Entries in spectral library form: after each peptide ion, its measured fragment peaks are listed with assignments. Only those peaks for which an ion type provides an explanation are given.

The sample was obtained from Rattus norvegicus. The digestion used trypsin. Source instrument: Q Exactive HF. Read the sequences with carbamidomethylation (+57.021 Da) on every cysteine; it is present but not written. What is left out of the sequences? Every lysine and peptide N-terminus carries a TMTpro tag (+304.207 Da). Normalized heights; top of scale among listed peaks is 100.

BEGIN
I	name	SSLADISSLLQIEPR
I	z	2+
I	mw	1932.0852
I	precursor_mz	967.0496
m/z  Abundance %  annotation
175.119  9  y1
255.145  15  y2-NH3
272.172  82  y2
305.214  9  cleaved tag
392.246  18  b1
479.279  16  b2
564.367  7  a3
592.362  18  b3
642.354  7  y5
663.400  15  b4
755.440  9  y6
778.426  62  b5
868.526  6  y7
891.510  26  b6
955.557  10  y8
978.542  10  b7
1042.589  28  y9
1047.564  15  b8-H2O
1065.575  11  b8
1155.673  100  y10
1160.647  20  b9-H2O
1178.659  13  b9
1270.700  28  y11
1291.744  17  b10
1341.738  32  y12
1419.801  12  b11
1454.822  15  y13
1532.886  6  b12
1541.853  30  y14
1661.927  12  b13
1741.942  6  b14-NH3
END
Chance of being right: 99%

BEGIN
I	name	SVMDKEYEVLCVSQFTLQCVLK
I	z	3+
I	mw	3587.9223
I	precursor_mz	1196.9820
m/z  Abundance %  annotation
305.214  9  cleaved tag
392.246  7  b1
451.319  56  y1
491.314  6  b2
564.404  50  y2
622.355  5  b3
663.472  25  y3
737.382  24  b4
823.503  52  y4
934.535  13  y5-NH3
951.561  36  y5
1064.645  24  y6
1165.693  30  y7
1169.684  8  b5
1298.728  22  b6
1312.764  18  y8
1440.826  6  y9
1461.791  20  b7
1527.856  16  y10
1562.837  11  a8
1590.832  88  b8
1661.905  14  a9
1689.900  100  b9
1774.990  5  a10
1802.984  83  b10
1935.020  29  a11
1963.015  73  b11
2034.090  7  a12
2062.083  43  b12
2131.101  18  b13-H2O
2249.178  6  a14
2259.164  26  b14-H2O
2277.174  31  b14
2396.248  7  a15
2424.242  23  b15
2507.278  22  b16-H2O
2525.291  16  b16
END
Chance of being right: 99%

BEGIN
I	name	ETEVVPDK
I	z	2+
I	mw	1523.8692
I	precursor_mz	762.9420
m/z  Abundance %  annotation
231.097  1  int(TE)
305.214  11  cleaved tag
330.166  2  int(TEV)
406.262  4  a1
434.257  18  b1
451.320  34  y1
535.305  5  b2
566.347  3  y2
636.353  6  a3
645.389  1  y3-H2O
646.336  2  b3-H2O
663.399  100  y3
664.348  41  b3
745.405  1  b4-H2O
834.489  6  a5
844.474  2  b5-H2O
861.536  5  y5
862.483  78  b5
990.580  4  y6
1056.548  1  b7-H2O
1074.564  12  b7
1091.628  7  y7
END
Chance of being right: 99%

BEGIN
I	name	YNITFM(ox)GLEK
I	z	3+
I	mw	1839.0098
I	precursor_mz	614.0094
m/z  Abundance %  annotation
120.081  100  imm. F
136.076  17  imm. Y
305.215  29  cleaved tag
440.283  13  a1
451.320  94  y1
468.278  18  b1
562.352  18  y2-H2O
580.363  70  y2
582.321  73  b2
667.411  16  a3
693.447  13  y3
695.405  49  b3
750.469  45  y4
778.442  78  b4-H2O
796.452  58  b4
925.512  14  b5-H2O
943.522  18  b5
END
Chance of being right: 99%

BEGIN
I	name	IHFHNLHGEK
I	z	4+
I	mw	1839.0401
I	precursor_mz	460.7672
m/z  Abundance %  annotation
110.071  100  imm. H
120.081  15  imm. F
195.087  2  int(HG)
252.109  7  int(HN)
257.140  4  int(HF-CO)
285.135  7  int(HF)
305.214  10  cleaved tag
365.193  4  int(HNL)
390.304  9  a1
399.178  4  int(FHN)
401.895  2  b7+++
418.298  33  b1
451.320  17  y1
502.252  1  int(HNLH)
512.262  2  int(FHNL)
527.362  8  a2
555.357  28  b2
562.352  3  y2-H2O
580.363  6  y2
637.384  28  y3
674.431  5  a3
702.426  12  b3
774.443  16  y4
811.490  11  a4
839.485  10  b4
887.526  3  y5
925.533  11  a5
953.528  33  b5
1001.571  5  y6
1038.616  7  a6
1066.612  15  b6
1138.628  11  y7
1175.676  12  a7
1203.672  1  b7
1260.693  4  b8
1285.697  6  y8
1389.734  3  b9
1422.755  5  y9
1840.047  4  prec
END
Chance of being right: 99%